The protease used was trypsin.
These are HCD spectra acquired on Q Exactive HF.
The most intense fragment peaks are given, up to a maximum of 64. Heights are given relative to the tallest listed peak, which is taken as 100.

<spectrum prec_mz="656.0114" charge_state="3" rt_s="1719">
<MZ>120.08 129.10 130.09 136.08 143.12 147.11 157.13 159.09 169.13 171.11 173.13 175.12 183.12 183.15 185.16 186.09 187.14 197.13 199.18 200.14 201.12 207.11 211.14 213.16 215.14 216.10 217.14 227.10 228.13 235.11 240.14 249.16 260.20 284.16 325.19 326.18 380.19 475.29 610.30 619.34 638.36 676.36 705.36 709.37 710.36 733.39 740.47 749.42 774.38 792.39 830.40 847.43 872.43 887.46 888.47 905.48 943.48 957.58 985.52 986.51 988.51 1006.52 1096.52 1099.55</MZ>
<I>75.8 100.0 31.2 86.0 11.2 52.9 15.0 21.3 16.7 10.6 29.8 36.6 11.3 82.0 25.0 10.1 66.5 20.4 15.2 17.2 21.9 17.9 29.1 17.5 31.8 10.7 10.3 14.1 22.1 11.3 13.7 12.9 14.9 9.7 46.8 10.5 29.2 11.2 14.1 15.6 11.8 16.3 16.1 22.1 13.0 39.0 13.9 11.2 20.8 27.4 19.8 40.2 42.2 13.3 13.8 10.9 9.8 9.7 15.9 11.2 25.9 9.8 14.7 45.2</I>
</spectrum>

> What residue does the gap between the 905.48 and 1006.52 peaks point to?
Here the gap is 101.04, a match for threonine (T) with its residue mass of 101.05.

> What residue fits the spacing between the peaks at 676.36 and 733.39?
For a gap of 57.03, the match is glycine (G), with residue mass 57.02.

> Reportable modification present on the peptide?
None.

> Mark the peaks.
y1 +K = 147.11 | y2 +L = 260.20 | y5 +GTG = 475.29 | y7 +GS = 619.34 | y8 +G = 676.36 | y9 +G = 733.39 | y10 +N = 847.43 | b3 +ELH = 380.19 | b6 +PEV = 705.36 | b7 +S = 792.39 | b8 +I = 905.48 | b9 +T = 1006.52 | y1-H2O = 129.10 | y1-NH3 = 130.09 | y4-NH3²⁺ = 201.12 | y10-NH3 = 830.40 | y11-NH3 = 943.48 | b7-H2O = 774.38 | b8-H2O = 887.46 | b9-H2O = 988.51 | a2 = 215.14 | internal-GTG = 216.10

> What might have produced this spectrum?
ELHPEVSITLNGGGSGTGLK
Reliability: secure, 99%

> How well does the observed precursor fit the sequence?
From the calculated m/z, 656.0128, an error of -2.2 ppm follows.

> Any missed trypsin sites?
No site was missed.

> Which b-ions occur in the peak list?
b3, b6, b7, b8 and b9.